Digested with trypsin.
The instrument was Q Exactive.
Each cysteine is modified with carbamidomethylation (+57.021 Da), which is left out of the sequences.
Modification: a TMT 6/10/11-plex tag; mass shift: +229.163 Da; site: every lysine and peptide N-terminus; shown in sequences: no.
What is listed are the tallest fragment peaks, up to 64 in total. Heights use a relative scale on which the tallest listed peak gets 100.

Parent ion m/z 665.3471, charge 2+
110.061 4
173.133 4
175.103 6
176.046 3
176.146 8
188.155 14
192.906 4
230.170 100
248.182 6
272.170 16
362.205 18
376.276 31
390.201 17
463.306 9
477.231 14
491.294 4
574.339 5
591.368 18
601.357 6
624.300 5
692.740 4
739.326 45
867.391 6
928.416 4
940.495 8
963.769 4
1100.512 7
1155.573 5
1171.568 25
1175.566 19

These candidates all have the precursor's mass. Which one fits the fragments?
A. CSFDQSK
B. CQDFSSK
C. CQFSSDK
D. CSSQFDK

Option: A; peptide: CSFDQSK. b and y ion matches: 9 for A, 5 for B, 4 for C and 5 for D.

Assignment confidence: 99%
Peak labels: y1 376.276; y2 463.306; y3 591.368; y6 940.495; b1 390.201; b2 477.231; b3 624.300; b4 739.326; b5 867.391; y3-17 574.339; a1 362.205; whole tag 230.170